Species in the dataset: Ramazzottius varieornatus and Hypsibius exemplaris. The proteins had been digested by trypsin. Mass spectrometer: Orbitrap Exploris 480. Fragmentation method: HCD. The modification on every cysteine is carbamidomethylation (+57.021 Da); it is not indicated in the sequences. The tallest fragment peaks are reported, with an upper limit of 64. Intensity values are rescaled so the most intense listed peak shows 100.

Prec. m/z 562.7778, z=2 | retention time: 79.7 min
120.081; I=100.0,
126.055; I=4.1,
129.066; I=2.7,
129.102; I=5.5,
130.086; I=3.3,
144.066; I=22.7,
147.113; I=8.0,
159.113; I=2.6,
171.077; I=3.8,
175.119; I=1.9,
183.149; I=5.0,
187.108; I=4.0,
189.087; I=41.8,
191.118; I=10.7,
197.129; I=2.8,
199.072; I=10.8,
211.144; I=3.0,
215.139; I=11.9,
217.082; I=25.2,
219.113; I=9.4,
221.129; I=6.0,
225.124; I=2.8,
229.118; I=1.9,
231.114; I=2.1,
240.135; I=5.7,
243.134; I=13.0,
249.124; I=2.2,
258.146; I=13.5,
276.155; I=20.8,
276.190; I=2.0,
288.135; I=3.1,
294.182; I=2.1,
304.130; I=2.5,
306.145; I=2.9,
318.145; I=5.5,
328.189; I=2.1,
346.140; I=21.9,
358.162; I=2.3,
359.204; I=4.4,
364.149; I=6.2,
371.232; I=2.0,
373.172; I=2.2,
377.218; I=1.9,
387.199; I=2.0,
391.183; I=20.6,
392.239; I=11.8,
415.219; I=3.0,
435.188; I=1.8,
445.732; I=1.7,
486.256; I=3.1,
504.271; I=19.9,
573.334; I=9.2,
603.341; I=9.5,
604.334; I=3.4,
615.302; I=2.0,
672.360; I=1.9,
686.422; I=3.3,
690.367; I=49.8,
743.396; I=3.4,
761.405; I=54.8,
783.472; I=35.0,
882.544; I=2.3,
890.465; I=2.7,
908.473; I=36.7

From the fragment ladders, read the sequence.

Precursor m/z = 562.7778, charge = 2+, neutral mass = 1123.541 Da.

In the y series, reading runs from the C-terminus and begins at water plus a proton (19.018):
y1 147.113: +128.095 = K
y2 276.155: +129.042 = E
y3 391.183: +115.028 = D
y4 504.271: +113.088 = L/I
y5 603.341: +99.070 = V
y6 690.367: +87.026 = S
y7 761.405: +71.038 = A
y8 908.473: +147.068 = F
Delta (MH+ - last y): 216.08 = a mass that would fit D + T, or E + S

Reading the b ions from the N-terminus, with a proton (1.007) as the start:
b2 217.082: +216.075 = a mass that would fit D + T, or E + S
b3 364.149: +147.067 = F
b4 435.188: +71.039 = A

From these steps alone: <216.075>FASVLDEK. Read L as L or I.

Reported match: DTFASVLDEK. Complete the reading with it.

- DT: calculated 216.075, observed 216.075
Peptide mass: 1123.540 Da (calculated).

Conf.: 99%
Fragment ions:
120.081,imm. F
129.102,y1-H2O
130.086,y1-NH3
147.113,y1
159.113,internal SV-CO
187.108,internal SV
189.087,a2
191.118,internal FA-CO
199.072,b2-H2O
217.082,b2
219.113,internal FA
221.129,internal TF-CO
229.118,internal LD
231.114,internal TF-H2O
249.124,internal TF
258.146,y2-H2O
276.155,y2
288.135,internal FAS-H2O
306.145,internal FAS
328.189,internal VLD
346.140,b3-H2O
358.162,internal LDE
364.149,b3
371.232,internal ASVL
373.172,y3-H2O
391.183,y3
415.219,internal SVLD
435.188,b4
445.732,y8-H2O++
486.256,y4-H2O
504.271,y4
603.341,y5
672.360,y6-H2O
690.367,y6
743.396,y7-H2O
761.405,y7
890.465,y8-H2O
908.473,y8
Probably co-isolated: EIVPLTIPSR, charge 2, m/z 562.84; its peaks: y1 175.119, b2 243.134, y3 359.204, y5 573.334, y6 686.422, y7 783.472, y8 882.544